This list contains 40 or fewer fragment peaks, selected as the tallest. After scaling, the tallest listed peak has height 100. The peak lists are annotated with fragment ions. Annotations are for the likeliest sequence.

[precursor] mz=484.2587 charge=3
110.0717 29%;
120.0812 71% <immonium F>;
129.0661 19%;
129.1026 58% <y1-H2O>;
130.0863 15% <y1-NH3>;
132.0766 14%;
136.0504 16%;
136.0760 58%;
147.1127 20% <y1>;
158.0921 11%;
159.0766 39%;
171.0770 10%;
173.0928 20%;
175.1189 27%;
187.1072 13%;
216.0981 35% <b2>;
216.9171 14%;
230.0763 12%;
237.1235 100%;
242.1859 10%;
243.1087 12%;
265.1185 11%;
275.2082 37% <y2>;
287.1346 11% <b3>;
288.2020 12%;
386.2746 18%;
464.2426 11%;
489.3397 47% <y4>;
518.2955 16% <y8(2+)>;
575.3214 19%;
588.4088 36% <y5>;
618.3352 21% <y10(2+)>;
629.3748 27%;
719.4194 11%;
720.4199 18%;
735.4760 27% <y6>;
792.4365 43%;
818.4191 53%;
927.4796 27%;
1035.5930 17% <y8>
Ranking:
  TNAENE[Carbamidomethyl]FVTIKK	70%

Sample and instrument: Sample species: Homo sapiens. Cleavage enzyme: trypsin. Instrument and fragmentation method: Q Exactive, HCD.